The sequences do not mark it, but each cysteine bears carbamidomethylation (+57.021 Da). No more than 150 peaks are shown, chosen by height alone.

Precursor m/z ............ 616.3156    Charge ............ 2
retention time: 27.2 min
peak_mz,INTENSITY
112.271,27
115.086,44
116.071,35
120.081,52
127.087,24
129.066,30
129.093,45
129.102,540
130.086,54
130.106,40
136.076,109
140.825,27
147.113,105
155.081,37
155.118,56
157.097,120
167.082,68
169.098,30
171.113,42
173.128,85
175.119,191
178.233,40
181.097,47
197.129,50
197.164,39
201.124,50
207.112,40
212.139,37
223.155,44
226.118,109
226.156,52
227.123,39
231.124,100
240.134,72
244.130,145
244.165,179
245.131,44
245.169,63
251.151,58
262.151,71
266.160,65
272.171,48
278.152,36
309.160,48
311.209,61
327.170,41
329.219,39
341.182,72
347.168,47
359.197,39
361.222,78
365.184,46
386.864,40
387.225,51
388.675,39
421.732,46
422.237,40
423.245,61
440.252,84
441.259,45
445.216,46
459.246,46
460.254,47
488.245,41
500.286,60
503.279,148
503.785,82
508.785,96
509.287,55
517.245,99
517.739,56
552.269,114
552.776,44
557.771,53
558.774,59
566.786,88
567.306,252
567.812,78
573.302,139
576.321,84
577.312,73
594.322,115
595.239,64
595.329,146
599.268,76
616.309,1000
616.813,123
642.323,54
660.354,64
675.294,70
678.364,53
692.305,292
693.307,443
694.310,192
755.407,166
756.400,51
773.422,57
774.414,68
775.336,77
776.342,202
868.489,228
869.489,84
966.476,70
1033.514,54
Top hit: KHLLS(ph)PDVSR, 0.99
PTMs: phosphorylation on S5
Calculated monoisotopic mass: 1230.6122 Da
Mass error: +3.6 ppm
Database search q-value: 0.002
Organism: Mus musculus
Precursor neutral mass: 1230.617 Da
Order not shown by the fragments: L3-S5, P6-D7
Ions assigned: 175.12 [y1]; 262.15 [y2]; 266.16 [b2]; 278.15 [y5-H2O(2+)]; 361.22 [y3]; 387.23 [b7-H3PO4(2+)]; 503.28 [y9-H3PO4(2+)]; 503.79 [y9-H3PO4(2+) isotope]; 552.27 [y9(2+)]; 552.78 [y9(2+) isotope]; 573.30 [y5]; 642.32 [y6-H3PO4]; 755.41 [y7-H3PO4]; 773.42 [b7-H3PO4]; 868.49 [y8-H3PO4]; 869.49 [y8-H3PO4 isotope]; 966.48 [y8]

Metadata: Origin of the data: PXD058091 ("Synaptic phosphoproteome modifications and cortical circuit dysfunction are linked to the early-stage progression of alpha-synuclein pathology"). The sample comes from Mus musculus. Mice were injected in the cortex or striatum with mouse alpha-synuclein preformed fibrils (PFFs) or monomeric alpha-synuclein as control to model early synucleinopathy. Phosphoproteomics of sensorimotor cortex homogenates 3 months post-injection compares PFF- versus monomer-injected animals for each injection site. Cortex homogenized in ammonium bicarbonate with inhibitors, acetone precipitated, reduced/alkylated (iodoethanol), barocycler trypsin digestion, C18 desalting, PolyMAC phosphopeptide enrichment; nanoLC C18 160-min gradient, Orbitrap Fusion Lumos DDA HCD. The sample: strain: C57; material: sensorimotor cortex homogenate; treatment: alpha-synuclein preformed fibrils; time: 3 months post-injection; extract: phosphopeptide enrichment (PolyMAC). The sample was digested using trypsin. Mass spectrometer Orbitrap Fusion Lumos, fragmentation HCD.